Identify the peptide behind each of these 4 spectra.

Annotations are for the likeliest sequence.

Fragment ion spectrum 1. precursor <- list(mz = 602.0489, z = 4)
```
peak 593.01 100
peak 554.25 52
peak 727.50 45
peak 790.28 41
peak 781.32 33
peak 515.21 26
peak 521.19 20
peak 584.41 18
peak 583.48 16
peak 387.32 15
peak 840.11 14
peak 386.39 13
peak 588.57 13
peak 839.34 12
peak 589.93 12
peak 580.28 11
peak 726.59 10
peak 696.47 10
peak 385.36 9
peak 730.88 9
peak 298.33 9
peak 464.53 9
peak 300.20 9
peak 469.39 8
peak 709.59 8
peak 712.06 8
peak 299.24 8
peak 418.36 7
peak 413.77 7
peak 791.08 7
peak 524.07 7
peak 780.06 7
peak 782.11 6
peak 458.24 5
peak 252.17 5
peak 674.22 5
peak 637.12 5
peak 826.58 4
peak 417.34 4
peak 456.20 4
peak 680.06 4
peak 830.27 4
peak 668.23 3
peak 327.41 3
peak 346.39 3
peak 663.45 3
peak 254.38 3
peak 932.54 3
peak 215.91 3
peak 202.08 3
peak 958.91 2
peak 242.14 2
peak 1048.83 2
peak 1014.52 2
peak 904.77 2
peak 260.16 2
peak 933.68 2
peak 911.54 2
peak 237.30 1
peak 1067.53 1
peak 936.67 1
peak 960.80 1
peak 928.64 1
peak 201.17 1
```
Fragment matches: y(2) 254.38; y(4) 469.39; y(6) 727.50; y(7) 826.58; y(7)(2+) 413.77; y(9) 1014.52; b(2) 215.91; b(8)(2+) 456.20; b(12)(2+) 696.47; b(14)(2+) 790.28; b(15)(2+) 840.11; y(5)-H2O 580.28; b(14)-H2O(2+) 781.32; y(8)(2+) or b(12)(3+) 464.53; y(19)(3+) or b(13)-H2O(2+) 730.88
Possible sequences:
#1 TNK[Label:13C(6)15N(2)]DESVEK[Label:13C(6)15N(2)]NTESTVEETNVK[Label:13C(6)15N(2)] 99%

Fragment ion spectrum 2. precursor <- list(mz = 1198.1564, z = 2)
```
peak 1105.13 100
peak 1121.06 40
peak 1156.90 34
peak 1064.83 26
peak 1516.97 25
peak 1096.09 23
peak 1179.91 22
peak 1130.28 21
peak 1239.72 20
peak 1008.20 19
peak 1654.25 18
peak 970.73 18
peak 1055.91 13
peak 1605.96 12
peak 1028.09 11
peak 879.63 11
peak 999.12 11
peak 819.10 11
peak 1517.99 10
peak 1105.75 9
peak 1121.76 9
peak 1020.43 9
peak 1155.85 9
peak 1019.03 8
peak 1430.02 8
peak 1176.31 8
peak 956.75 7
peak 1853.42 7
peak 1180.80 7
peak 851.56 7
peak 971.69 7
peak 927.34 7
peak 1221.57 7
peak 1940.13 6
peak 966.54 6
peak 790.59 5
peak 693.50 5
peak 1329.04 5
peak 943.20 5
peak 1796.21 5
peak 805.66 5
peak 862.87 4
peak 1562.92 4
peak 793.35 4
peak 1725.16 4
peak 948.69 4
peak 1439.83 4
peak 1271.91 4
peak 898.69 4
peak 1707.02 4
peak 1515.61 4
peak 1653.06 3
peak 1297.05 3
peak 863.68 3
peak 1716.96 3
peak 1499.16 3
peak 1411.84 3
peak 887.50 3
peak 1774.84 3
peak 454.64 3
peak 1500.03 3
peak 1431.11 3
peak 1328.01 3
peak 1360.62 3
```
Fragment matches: y(6) 693.50; y(7) 790.59; y(8) 956.75; y(9) 1055.91; y(10) 1156.90; y(11) 1271.91; y(12) 1329.04; y(13) 1430.02; y(14) 1516.97; y(15) 1654.25; y(16) 1725.16; y(17) 1796.21; y(17)(2+) 898.69; y(18)(2+) 927.34; y(19) 1940.13; y(19)(2+) 970.73; y(20)(2+) 1020.43; y(22)(2+) 1105.13; b(10) 879.63; b(11) 966.54; b(14) 1239.72; b(16) 1439.83; b(17) 1605.96; b(21)(2+) 1008.20; b(22)(2+) 1064.83; b(23)(2+) 1121.06; y(14)-H2O 1499.16; b(11)-H2O 948.69; b(14)-H2O 1221.57; b(21)-H2O(2+) 999.12; a(10) 851.56; a(16) 1411.84; y(13) isotope 1431.11; y(14) isotope 1517.99
Possible sequences:
#1 ADGLVSGAAHSTGDTVR[Label:13C(6)15N(4)]PALQIIK[Label:13C(6)15N(2)] 99%

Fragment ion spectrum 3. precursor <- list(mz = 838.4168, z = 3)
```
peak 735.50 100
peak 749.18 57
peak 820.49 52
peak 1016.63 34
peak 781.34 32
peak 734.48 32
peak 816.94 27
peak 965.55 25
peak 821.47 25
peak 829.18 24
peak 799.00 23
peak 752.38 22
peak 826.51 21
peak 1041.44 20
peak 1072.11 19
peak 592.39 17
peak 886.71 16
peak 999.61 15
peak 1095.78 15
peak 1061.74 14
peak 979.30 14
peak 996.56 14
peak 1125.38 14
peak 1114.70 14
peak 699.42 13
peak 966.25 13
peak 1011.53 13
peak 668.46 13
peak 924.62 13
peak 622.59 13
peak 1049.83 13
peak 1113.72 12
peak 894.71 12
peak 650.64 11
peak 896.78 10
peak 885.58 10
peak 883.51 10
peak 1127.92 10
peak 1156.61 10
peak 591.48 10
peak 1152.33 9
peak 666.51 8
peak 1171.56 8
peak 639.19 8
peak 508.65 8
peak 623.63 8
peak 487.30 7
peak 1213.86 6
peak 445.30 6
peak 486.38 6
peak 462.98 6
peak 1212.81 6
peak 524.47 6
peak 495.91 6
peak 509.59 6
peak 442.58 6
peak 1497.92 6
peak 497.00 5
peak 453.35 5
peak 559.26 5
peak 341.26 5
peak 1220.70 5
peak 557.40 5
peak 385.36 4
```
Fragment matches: y(3) 385.36; y(4) 486.38; y(8) 924.62; y(8)(2+) 462.98; y(13) 1497.92; y(13)(2+) 749.18; y(14)(2+) 799.00; y(19)(2+) 1072.11; y(21)(2+) 1171.56; b(10) 1016.63; b(11) 1113.72; b(18)(2+) 979.30; b(5)-NH3 453.35
Possible sequences:
#1 GNAQVVNAYVPLSEM[Oxidation]FGYATSLR[Label:13C(6)15N(4)] 90%

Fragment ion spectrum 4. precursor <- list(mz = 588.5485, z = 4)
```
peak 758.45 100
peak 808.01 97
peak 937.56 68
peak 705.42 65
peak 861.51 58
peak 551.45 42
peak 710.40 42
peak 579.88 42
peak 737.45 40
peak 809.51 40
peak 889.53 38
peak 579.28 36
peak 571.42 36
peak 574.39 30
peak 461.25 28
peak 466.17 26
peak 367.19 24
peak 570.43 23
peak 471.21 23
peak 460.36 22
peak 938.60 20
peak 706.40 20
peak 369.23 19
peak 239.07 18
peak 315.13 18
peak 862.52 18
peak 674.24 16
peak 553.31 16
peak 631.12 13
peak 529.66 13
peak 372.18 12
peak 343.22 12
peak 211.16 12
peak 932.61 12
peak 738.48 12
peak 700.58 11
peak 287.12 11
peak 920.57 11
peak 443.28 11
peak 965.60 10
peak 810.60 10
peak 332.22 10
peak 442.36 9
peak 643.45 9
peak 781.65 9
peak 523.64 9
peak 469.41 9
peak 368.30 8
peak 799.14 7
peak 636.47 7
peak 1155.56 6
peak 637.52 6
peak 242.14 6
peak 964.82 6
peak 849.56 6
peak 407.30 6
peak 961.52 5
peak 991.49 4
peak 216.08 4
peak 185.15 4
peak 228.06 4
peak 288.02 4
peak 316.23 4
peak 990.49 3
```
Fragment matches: y(1) 185.15; y(2) 332.22; y(3) 461.25; y(4) 574.39; y(5) 737.45; y(5)(2+) 369.23; b(13)(2+) 643.45; b(15)(2+) 758.45; b(16)(2+) 808.01; b(17)(2+) 889.53; b(18)(3+) 631.12; b(19)(3+) 674.24; y(2)-NH3 315.13; y(3)-H2O 443.28; y(16)-H2O(2+) 920.57; b(16)-H2O(2+) 799.14; y(5) isotope 738.48
Possible sequences:
#1 GNK[Label:13C(6)15N(2)]ADVDK[Label:13C(6)15N(2)]AVEAADDVYLEFR[Label:13C(6)15N(4)] 90%

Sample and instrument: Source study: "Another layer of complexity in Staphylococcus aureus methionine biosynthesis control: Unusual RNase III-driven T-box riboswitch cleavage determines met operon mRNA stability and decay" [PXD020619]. Sample from Staphylococcus aureus subsp. aureus str. Newman. The digest was prepared with trypsin. Expect fragment mass errors of up to 0.5 m/z.